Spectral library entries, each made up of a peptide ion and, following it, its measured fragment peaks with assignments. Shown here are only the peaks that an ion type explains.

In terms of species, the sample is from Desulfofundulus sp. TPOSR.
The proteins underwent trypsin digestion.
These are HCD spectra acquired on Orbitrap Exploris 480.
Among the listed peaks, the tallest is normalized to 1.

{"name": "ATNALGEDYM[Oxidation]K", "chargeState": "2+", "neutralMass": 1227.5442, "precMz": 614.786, "ions": {"102.056": [0.07, "imm(E)"], "129.103": [0.85, "y1-H2O"], "130.087": [0.06, "y1-NH3"], "145.099": [0.20, "a2"], "147.114": [0.19, "y1"], "155.083": [0.08, "b2-H2O"], "173.094": [0.16, "b2"], "269.128": [0.15, "b3-H2O"], "287.137": [0.37, "b3"], "294.152": [0.17, "y2"], "330.182": [0.17, "a4"], "340.161": [0.06, "b4-H2O"], "358.174": [0.42, "b4"], "454.235": [0.09, "b5-NH3"], "457.220": [0.14, "y3"], "508.244": [0.08, "y4-CH4SO"], "572.244": [0.10, "y4"], "694.307": [0.53, "y6-CH4SO"], "701.292": [0.07, "y5"], "758.306": [1.00, "y6"], "807.390": [0.27, "y7-CH4SO"], "871.389": [0.52, "y7"], "878.434": [0.12, "y8-CH4SO"], "942.439": [0.20, "y8"], "1056.484": [0.21, "y9"]}}
P(correct): 99%

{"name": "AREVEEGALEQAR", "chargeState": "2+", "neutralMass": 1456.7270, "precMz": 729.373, "ions": {"101.072": [0.18, "imm(Q)"], "112.088": [0.12, "imm(R-NH3)"], "175.120": [0.74, "y1"], "211.120": [0.55, "b2-NH3"], "228.148": [0.23, "b2"], "246.159": [0.13, "y2"], "340.163": [0.28, "b3-NH3"], "357.190": [0.30, "b3"], "374.216": [0.65, "y3"], "421.704": [0.13, "b8²⁺"], "503.260": [0.11, "y4"], "585.299": [0.30, "b5"], "616.342": [0.26, "y5"], "685.342": [0.29, "y12-NH3²⁺"], "687.386": [0.17, "y6"], "714.348": [0.55, "b6"], "720.374": [0.56, "p-H2O²⁺"], "720.871": [0.57, "p-NH3²⁺"], "744.405": [1.00, "y7"], "842.409": [0.49, "b8"], "873.452": [0.79, "y8"], "955.500": [0.59, "b9"], "1002.490": [0.61, "y9"], "1084.532": [0.89, "b10"], "1101.550": [0.40, "y10"], "1212.580": [0.41, "b11"], "1230.606": [0.65, "y11"], "1283.615": [0.31, "b12"]}}
P(correct): 99%

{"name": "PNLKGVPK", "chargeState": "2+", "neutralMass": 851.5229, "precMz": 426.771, "ions": {"101.108": [0.07, "imm(K)"], "129.103": [0.59, "y1-H2O"], "130.087": [0.09, "y1-NH3"], "147.113": [0.23, "y1"], "184.109": [0.14, "a2"], "212.104": [0.61, "b2"], "226.155": [0.31, "y2-H2O"], "242.188": [0.07, "int. LK"], "244.167": [1.00, "y2"], "285.193": [0.07, "int. KGV"], "325.190": [0.11, "b3"], "378.244": [0.16, "y7²⁺"], "398.279": [0.13, "int. LKGV"], "400.256": [0.14, "y4"], "413.252": [0.10, "int. NLKG"], "418.264": [0.10, "p-NH3²⁺"], "436.257": [0.08, "b4-NH3"], "453.287": [0.11, "b4"], "492.299": [0.05, "b5-H2O"], "493.283": [0.12, "b5-NH3"], "510.310": [0.15, "b5"], "528.353": [0.21, "y5"], "581.379": [0.19, "a6"], "609.377": [0.53, "b6"], "641.438": [0.32, "y6"], "706.426": [0.06, "b7"], "738.458": [0.09, "y7-NH3"], "755.483": [0.58, "y7"]}}
P(correct): 99%

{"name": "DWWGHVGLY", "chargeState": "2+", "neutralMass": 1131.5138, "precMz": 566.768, "ions": {"110.072": [0.08, "imm(H)"], "136.076": [0.22, "imm(Y)"], "159.093": [0.33, "imm(W)"], "182.082": [0.32, "y1"], "195.089": [0.11, "int. GH"], "237.135": [0.06, "int. HV"], "274.120": [1.00, "a2"], "284.104": [0.22, "b2-H2O"], "294.158": [0.13, "int. GHV"], "302.115": [0.22, "b2"], "351.178": [0.07, "int. GHVG"], "381.169": [0.27, "int. WGH"], "451.258": [0.05, "y4"], "480.241": [0.20, "int. WGHV"], "558.264": [0.07, "p-NH3²⁺"], "588.323": [0.16, "y5"], "645.342": [0.20, "y6"], "682.284": [0.06, "b5"], "831.421": [0.41, "y7"], "838.366": [0.14, "b7"], "951.441": [0.08, "b8"]}}
P(correct): 99%